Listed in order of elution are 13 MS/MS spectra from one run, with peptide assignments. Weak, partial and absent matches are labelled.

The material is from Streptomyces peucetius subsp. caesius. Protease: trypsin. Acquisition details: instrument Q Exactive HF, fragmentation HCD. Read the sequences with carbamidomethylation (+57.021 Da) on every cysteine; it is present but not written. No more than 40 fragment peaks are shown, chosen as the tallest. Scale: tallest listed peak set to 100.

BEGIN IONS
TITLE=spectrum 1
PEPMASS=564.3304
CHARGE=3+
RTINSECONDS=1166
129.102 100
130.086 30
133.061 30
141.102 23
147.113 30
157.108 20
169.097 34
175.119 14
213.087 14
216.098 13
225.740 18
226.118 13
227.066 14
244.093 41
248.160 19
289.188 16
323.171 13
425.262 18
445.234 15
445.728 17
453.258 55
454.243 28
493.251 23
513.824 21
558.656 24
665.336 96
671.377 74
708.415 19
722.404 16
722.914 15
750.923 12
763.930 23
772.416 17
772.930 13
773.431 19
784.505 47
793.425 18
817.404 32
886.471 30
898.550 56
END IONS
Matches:
* RPAGAPDKNLARPVTK	probable, 90%
Mods: none
Bonds covered: 6 of 15
Assignments: y1 147.113 | y2 248.160 | y7 784.505 | y8 898.550 | y9++ 513.824 | b5 453.258 | b7 665.336 | b8 793.425 | b9++ 454.243 | b14++ 722.404 | b15++ 772.930 | y1-H2O 129.102 | y1-NH3 130.086 | b9-H2O++ 445.234 | b9-NH3++ 445.728 | b15-H2O++ 763.930 | a5 425.262 | precursor-NH3+++ 558.656 | PA-CO internal 141.102 | PA internal 169.097 | PD internal 213.087 | PAG internal 226.118 | b15++ 13C 773.431

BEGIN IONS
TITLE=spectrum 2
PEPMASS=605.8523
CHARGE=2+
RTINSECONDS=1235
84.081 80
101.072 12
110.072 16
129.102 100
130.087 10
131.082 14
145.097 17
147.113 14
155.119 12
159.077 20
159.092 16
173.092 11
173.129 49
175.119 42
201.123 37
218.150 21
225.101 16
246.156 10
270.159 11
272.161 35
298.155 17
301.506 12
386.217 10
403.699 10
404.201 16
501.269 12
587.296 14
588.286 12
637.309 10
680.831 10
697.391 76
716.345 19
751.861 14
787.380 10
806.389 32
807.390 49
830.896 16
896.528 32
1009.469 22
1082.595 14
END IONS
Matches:
* KWAKPVGPEAK	secure, 99%
Mods: none
Bonds covered: 7 of 10
Assignments: y1 147.113 | y2 218.150 | y5 501.269 | y7 697.391 | y9 896.528 | y10 1082.595 | b3 386.217 | y1-H2O 129.102 | y1-NH3 130.087 | y2-NH3 201.123 | b2-NH3 298.155 | imm K-NH3 84.081 | imm W 159.092

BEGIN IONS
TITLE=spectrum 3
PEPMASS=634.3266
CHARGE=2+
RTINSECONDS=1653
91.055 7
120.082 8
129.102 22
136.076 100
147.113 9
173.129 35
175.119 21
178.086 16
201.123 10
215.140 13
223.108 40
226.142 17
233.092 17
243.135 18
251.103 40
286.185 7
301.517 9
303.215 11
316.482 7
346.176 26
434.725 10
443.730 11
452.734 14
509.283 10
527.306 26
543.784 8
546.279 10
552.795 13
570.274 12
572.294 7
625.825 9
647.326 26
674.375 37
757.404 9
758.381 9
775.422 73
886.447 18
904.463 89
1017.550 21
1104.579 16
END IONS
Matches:
* YSLETFSHRK	uncertain, 50%
* YSIETFSHRK	uncertain, 50%
Assignments, assuming the first: y1 147.113 | y2 303.215 | y4 527.306 | y5 674.375 | y6 775.422 | y7 904.463 | y7++ 452.734 | y8 1017.550 | y8++ 509.283 | y9 1104.579 | y9++ 552.795 | b2 251.103 | y1-H2O 129.102 | y2-NH3 286.185 | y6-H2O 757.404 | y7-H2O 886.447 | y7-H2O++ 443.730 | y9-H2O++ 543.784 | b2-H2O 233.092 | b3-H2O 346.176 | a2 223.108 | SL-CO internal 173.129 | SL internal 201.123 | LE-CO internal 215.140 | LE internal 243.135 | imm F 120.082 | imm Y 136.076

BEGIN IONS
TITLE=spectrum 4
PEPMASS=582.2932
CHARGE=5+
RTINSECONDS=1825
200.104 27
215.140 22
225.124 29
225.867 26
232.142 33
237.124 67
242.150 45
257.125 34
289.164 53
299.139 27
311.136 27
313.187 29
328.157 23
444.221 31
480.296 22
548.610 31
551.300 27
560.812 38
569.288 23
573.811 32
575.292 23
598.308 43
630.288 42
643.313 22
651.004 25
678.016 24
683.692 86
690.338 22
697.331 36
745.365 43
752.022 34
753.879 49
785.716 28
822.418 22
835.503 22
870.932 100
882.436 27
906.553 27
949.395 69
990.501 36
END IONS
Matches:
* IQAAGITYYADPHGKRPGEINHNDGGR	probable, 90%
Mods: none
Bonds covered: 8 of 26
Assignments: y2 232.142 | y3 289.164 | y14++ 753.879 | y15++ 822.418 | y15+++ 548.610 | y16++ 870.932 | y19+++ 697.331 | b2 242.150 | b3 313.187 | y14-NH3++ 745.365 | b2-NH3 225.124 | AAG internal 200.104

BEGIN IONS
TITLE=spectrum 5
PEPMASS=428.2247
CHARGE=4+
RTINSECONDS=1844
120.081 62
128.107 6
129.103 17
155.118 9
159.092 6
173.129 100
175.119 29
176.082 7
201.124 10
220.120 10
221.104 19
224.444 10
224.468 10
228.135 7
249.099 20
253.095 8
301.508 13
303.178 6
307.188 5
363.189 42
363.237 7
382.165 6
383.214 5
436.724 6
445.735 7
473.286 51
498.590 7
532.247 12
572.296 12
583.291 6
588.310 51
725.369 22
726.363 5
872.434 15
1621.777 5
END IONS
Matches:
* TVQHTSLAFHDGLQR	secure, 99%
Mods: none
Bonds covered: 8 of 14
Assignments: y1 175.119 | y2 303.178 | y4 473.286 | y5 588.310 | y6 725.369 | y6++ 363.189 | y7 872.434 | y7++ 436.724 | y10++ 572.296 | b2 201.124 | a2 173.129 | VQ internal 228.135 | HD internal 253.095 | imm F 120.081

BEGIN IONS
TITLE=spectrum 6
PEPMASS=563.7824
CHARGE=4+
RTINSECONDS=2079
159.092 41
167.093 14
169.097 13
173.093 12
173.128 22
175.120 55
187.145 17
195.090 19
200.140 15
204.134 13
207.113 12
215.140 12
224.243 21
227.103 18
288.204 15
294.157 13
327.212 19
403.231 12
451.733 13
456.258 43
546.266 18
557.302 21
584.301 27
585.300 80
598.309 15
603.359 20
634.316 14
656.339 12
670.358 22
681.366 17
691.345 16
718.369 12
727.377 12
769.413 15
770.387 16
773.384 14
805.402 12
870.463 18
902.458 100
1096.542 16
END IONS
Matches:
* RAVEEAGGTWVGHPSDTVIDR	secure, 99%
Mods: none
Bonds covered: 13 of 20
Assignments: y1 175.120 | y3 403.231 | y6 718.369 | y7 805.402 | y8 902.458 | y8++ 451.733 | y10 1096.542 | y11++ 598.309 | y12++ 691.345 | b3 327.212 | b4 456.258 | b5 585.300 | b6 656.339 | b8 770.387 | a5 557.302 | GH-CO internal 167.093 | GH internal 195.090 | VGH internal 294.157 | imm W 159.092

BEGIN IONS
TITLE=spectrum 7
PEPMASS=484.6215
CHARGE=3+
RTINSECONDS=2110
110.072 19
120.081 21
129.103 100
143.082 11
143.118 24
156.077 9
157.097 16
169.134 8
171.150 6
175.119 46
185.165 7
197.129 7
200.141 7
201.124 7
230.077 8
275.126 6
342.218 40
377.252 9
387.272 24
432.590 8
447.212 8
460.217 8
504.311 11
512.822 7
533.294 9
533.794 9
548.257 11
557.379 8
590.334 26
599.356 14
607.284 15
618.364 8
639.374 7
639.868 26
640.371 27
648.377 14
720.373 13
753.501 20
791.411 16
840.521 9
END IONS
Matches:
* GVVGDLRRPDVLR	probable, 90%
Mods: none
Bonds covered: 5 of 12
Assignments: y1 175.119 | y3 387.272 | y5 599.356 | y8++ 512.822 | y11++ 648.377 | y11+++ 432.590 | b2 157.097 | b10++ 533.294 | b12++ 639.374 | y8-NH3++ 504.311 | y10-NH3++ 590.334 | y11-NH3++ 639.868 | a2 129.103 | b10++ 13C 533.794 | y11-NH3++ 13C 640.371

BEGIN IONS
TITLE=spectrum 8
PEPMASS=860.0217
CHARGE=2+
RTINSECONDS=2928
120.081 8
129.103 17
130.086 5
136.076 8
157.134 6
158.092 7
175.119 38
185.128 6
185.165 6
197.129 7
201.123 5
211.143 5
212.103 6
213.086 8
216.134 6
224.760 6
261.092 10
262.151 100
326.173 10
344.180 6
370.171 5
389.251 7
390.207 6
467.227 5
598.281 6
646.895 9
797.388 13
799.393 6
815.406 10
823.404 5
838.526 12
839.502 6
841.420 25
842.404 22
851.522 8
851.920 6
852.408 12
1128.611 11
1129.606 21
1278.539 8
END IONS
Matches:
* ALLEQGRIPVVSPIAR	probable, 90%
Mods: none
Bonds covered: 4 of 15
Assignments: y1 175.119 | y8 838.526 | y12++ 646.895 | b2 185.128 | y1-NH3 158.092 | a2 157.134

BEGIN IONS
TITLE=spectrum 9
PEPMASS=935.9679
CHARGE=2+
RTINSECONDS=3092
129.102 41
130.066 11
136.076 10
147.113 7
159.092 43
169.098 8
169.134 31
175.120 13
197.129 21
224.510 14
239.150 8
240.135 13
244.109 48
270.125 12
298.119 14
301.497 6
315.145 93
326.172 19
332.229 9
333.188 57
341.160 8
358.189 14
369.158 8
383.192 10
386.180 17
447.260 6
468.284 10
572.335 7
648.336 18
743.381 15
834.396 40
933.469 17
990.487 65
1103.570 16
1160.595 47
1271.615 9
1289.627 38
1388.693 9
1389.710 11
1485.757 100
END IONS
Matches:
* WGAAPVEGLGVGESLDTGR	secure, 99%
Mods: none
Bonds covered: 13 of 18
Assignments: y1 175.120 | y3 333.188 | y6 648.336 | y8 834.396 | y9 933.469 | y10 990.487 | y11 1103.570 | y12 1160.595 | y13 1289.627 | y14 1388.693 | y15 1485.757 | y15++ 743.381 | b2 244.109 | b3 315.145 | b4 386.180 | y13-H2O 1271.615 | a4 358.189 | AP internal 169.098 | PV-CO internal 169.134 | PV internal 197.129 | AAP internal 240.135 | PVE internal 326.172 | PVEG internal 383.192 | imm W 159.092

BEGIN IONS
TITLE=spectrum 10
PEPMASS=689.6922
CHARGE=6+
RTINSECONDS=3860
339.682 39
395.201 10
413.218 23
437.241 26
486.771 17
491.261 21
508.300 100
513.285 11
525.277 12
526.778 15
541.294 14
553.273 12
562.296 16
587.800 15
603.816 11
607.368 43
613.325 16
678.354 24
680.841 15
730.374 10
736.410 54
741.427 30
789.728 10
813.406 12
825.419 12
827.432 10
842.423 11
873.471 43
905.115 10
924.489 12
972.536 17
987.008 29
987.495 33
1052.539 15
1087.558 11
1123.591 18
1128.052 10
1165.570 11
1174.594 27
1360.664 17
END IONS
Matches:
* VVPTASALHFVGAATWSALSGHPVSTEVWSDVHEVPHVR	probable, 90%
Mods: none
Bonds covered: 13 of 38
Assignments: y4 508.300 | y5 607.368 | y6 736.410 | y7 873.471 | y7++ 437.241 | y8 972.536 | y8++ 486.771 | y9 1087.558 | y10 1174.594 | y10++ 587.800 | y11 1360.664 | y11++ 680.841 | y12++ 730.374 | y17++ 987.008 | y21+++ 789.728 | y22+++ 813.406 | y23+++ 842.423 | LSGH internal 395.201 | PTASAL internal 541.294

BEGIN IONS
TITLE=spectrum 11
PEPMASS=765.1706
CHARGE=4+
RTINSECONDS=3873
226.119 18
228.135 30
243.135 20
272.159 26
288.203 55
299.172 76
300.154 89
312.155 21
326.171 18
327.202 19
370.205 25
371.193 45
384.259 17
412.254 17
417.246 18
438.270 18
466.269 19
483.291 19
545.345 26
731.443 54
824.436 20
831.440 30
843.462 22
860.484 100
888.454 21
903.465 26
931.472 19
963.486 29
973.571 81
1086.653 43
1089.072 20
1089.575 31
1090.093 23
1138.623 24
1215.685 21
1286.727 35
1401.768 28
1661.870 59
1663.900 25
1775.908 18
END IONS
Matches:
* GEIALANIVATTKNPYDAELIESVKELR	secure, 99%
Mods: none
Bonds covered: 16 of 27
Assignments: y2 288.203 | y3 417.246 | y4 545.345 | y6 731.443 | y7 860.484 | y8 973.571 | y9 1086.653 | y10 1215.685 | y11 1286.727 | y12 1401.768 | y14 1661.870 | y14++ 831.440 | y15 1775.908 | y15++ 888.454 | y19++ 1089.072 | y20++ 1138.623 | b3 300.154 | b4 371.193 | y7-NH3 843.462 | b5-H2O 466.269 | a3 272.159 | NI internal 228.135 | EI internal 243.135 | LAN internal 299.172 | NIV internal 327.202 | ALAN internal 370.205 | LANI internal 412.254 | y19++ 13C 1089.575

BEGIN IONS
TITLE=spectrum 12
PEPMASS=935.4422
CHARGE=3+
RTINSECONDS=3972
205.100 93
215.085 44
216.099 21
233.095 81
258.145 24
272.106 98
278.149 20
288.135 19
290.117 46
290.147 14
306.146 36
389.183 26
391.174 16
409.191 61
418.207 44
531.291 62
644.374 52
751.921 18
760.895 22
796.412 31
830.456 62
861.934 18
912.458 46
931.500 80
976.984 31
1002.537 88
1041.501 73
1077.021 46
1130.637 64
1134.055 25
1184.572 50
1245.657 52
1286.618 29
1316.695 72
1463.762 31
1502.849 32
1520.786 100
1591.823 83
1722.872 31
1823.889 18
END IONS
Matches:
* MTGFTNAEETMAGFADKATWLLQDR	secure, 99%
Mods: none
Bonds covered: 22 of 24
Assignments: y2 290.147 | y3 418.207 | y4 531.291 | y5 644.374 | y6 830.456 | y7 931.500 | y8 1002.537 | y9 1130.637 | y10 1245.657 | y11 1316.695 | y12 1463.762 | y13 1520.786 | y13++ 760.895 | y14 1591.823 | y14++ 796.412 | y15 1722.872 | y15++ 861.934 | y16 1823.889 | y16++ 912.458 | y17++ 976.984 | y18++ 1041.501 | y19++ 1077.021 | y20++ 1134.055 | y21++ 1184.572 | y23++ 1286.618 | b2 233.095 | b3 290.117 | b2-H2O 215.085 | b3-H2O 272.106 | a2 205.100 | TN internal 216.099 | TW internal 288.135 | TGF internal 306.146

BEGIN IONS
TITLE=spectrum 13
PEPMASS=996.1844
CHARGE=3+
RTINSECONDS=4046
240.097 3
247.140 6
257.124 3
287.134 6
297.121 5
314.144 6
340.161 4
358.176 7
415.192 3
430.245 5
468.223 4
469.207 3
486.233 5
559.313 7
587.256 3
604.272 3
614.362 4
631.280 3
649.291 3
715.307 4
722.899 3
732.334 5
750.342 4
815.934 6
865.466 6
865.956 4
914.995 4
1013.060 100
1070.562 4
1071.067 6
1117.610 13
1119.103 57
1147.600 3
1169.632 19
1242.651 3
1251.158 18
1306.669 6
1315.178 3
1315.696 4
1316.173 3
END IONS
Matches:
* ATGQQYTPDPVVVGEVLDAFRELAPTGR	probable, 90%
Mods: none
Bonds covered: 13 of 27
Assignments: y4 430.245 | y6 614.362 | y10 1117.610 | y10++ 559.313 | y13++ 722.899 | y15++ 815.934 | y16++ 865.466 | y17++ 914.995 | y19++ 1013.060 | y20++ 1070.562 | y21++ 1119.103 | y22++ 1169.632 | y23++ 1251.158 | y24++ 1315.178 | b4 358.176 | b5 486.233 | b6 649.291 | b7 750.342 | y23-NH3++ 1242.651 | y24-NH3++ 1306.669 | b4-H2O 340.161 | b5-H2O 468.223 | b5-NH3 469.207 | b6-H2O 631.280 | b7-H2O 732.334 | QQ internal 257.124 | TGQ internal 287.134 | GQQ internal 314.144 | TGQQ internal 415.192 | y20++ 13C 1071.067